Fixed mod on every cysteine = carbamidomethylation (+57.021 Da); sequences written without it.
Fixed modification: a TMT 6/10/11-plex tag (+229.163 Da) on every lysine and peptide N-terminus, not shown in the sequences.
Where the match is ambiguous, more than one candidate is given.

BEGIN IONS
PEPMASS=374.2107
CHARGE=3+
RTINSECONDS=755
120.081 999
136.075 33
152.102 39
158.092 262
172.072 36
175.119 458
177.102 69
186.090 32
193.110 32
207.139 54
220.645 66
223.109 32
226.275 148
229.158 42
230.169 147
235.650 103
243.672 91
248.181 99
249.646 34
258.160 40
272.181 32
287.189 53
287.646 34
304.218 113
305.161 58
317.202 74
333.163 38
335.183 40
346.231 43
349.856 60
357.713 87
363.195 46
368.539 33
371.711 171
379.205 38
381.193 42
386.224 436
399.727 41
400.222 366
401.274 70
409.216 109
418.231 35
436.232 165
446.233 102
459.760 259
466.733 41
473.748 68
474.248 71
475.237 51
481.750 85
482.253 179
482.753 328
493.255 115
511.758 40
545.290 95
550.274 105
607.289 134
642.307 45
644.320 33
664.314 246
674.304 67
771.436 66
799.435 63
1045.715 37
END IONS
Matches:
1) GR[Methyl]GGGGGGFR, high, 90%
Modifications: methylation on R2; Formula: C44[13C]4H78N17[15N]O13; Theoretical neutral mass: 1119.6100 Da; Precursor mass error: +0.2 ppm; Bonds covered: 9 of 9; Measured neutral mass: 1119.610 Da
Marked peaks: y1+ +R = 175.119; y3+ +GF = 379.205; y4+ +G = 436.232; y5+ +G = 493.255; y6+ +G = 550.274; y7+ +G = 607.289; y8+ +G = 664.314; b1+ +G = 287.189; b2++ +R[Methyl] = 229.158; b7++ = 371.711; b8+ +G = 799.435; b8++ = 400.222; b9++ +F = 473.748; y1-NH3+ = 158.092; y2-NH3+ = 305.161; b2-NH3++ = 220.645; b7-NH3++ = 363.195; a8+ = 771.436; precursor-NH3+++ = 368.539; internal GGG = 172.072; immonium F = 120.081; tag ion = 230.169; b9++ isotope = 474.248

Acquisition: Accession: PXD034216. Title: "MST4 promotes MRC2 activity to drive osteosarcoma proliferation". The sample was obtained from Homo sapiens. The sample: strain: SaOS-2; material: osteosarcoma cells; tmt mix: MST4 overexpression and empty vector control, three replicates each. The proteins were cleaved with trypsin. Run on Orbitrap Fusion, fragmented with HCD.